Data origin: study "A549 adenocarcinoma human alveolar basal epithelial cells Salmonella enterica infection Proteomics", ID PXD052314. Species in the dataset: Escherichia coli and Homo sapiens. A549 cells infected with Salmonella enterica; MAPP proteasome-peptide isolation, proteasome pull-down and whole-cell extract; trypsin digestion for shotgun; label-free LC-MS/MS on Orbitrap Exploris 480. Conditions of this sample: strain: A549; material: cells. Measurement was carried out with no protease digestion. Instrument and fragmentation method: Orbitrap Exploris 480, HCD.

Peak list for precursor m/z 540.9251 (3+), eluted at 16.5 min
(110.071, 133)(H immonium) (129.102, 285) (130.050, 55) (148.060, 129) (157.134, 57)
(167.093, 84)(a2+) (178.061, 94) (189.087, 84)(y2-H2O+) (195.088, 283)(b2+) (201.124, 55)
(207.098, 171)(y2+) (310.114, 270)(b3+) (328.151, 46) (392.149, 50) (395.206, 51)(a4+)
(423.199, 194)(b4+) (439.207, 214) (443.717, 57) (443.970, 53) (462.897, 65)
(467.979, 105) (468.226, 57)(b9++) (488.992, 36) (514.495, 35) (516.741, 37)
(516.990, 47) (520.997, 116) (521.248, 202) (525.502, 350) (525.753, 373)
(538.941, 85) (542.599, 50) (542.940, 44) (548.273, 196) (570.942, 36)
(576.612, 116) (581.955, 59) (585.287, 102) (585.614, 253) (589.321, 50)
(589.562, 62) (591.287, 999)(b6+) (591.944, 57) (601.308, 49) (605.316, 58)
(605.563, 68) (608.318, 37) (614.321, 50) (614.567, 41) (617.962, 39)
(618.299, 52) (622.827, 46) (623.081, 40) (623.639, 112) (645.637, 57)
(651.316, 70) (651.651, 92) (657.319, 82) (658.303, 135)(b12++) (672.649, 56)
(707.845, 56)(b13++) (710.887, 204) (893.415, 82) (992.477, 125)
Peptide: GHDLPASEKHQDVTS
Reliability: 0.99
Lower-ranked matches: none
Elemental formula: C67H105N21O26 | Monoisotopic mass: 1619.7540 Da | Intensity explained: 34% | Cleavages seen: 7 of 14 | Protein match: Molybdenum cofactor sulfurase (MOCOS, Q96EN8) | Location: 874-888 | Neutral mass: 1619.753 Da | Residues whose order the peaks leave open: G1-H2, P5-A6, S7-K9, H10-D12, T14-S15